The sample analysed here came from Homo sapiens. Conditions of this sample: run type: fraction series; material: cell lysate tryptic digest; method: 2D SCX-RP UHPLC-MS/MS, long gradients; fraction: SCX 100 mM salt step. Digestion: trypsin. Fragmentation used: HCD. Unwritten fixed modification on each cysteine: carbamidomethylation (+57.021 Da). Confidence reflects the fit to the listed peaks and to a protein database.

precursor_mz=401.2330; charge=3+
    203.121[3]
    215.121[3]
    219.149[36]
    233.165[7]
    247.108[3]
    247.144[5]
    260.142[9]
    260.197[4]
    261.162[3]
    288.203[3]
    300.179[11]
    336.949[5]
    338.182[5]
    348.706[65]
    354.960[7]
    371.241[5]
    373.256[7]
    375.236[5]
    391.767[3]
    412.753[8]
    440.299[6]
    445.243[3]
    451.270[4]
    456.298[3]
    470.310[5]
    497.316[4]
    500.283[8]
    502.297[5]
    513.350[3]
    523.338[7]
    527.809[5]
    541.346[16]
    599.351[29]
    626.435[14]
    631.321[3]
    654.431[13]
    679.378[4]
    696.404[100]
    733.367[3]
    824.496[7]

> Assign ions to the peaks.
| m/z | ion |
|---|---|
| 696.404 | y6+ |
| 348.706 | y6++ |
| 219.149 | a2+ |
| 599.351 | y5+ |
| 300.179 | y5++ |
| 260.142 | int MK |
| 412.753 | y7++ |
| 373.256 | y3+ |
| 824.496 | y7+ |
| 247.144 | b2+ |
| 502.297 | y4+ |
| 527.809 | y9++ |
| 679.378 | y6-NH3+ |

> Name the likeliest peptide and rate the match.
FVMKPPQ[Deamidated]VVR (near certain, 99%)

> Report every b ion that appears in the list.
b2.

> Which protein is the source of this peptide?
Eukaryotic translation initiation factor 2 subunit 2 (EIF2S2, P20042), residues 202 to 211.

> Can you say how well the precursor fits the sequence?
Expected m/z 401.2302; deviation +6.9 ppm.

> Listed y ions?
y3, y4, y5, y6, y7 and y9.